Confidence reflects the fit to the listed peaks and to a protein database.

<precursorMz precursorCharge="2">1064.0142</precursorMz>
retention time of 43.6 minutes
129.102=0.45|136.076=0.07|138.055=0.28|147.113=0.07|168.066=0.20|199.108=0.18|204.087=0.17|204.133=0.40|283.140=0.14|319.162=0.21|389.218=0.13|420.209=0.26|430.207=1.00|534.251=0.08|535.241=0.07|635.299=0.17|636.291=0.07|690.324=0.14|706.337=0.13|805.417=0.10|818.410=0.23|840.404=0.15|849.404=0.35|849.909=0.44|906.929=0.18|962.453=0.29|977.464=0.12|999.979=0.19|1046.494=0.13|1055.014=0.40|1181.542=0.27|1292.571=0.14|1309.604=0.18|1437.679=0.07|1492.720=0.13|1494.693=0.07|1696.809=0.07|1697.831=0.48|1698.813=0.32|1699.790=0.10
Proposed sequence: KWDPYKQGFGN[+0.9840]VATNTDGK
Posterior probability: 0.99
Elemental formula: C95H139N25O31
Calculated mass: 2126.0069 Da
Mass error: +3.3 ppm
Protein: Fibrinogen beta chain (FGB, P02675)
Location: 295-313
Species: Homo sapiens
Measured neutral mass: 2126.014 Da
Stretches of unproven order: P4-Y5, G8-F9, G10-N11
Peak annotations: 430.207 b3, 1697.831 y16, 129.102 y1-H2O, 849.909 y16++ 13C, 204.133 y2, 1055.014 prec-H2O++, 849.404 y16++, 962.453 b17++, 1181.542 y12, 420.209 y4, 818.410 b6, 319.162 y3, 999.979 y18++, 1309.604 y13, 906.929 y17++, 635.299 y6, 840.404 y16-H2O++, 1292.571 y13-NH3, 690.324 b5, 389.218 internal-PYK, 706.337 y7, 1492.720 b13, 977.464 y10, 805.417 y8, 534.251 y5, 147.113 y1, 136.076 imm. Y, 1437.679 y14

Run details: The sample is from Homo sapiens. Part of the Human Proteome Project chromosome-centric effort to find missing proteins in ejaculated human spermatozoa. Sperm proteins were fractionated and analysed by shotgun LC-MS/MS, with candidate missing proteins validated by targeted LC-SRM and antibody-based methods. Sample conditions: material: ejaculated spermatozoa. Proteins were digested with trypsin. Which fragmentation method? HCD.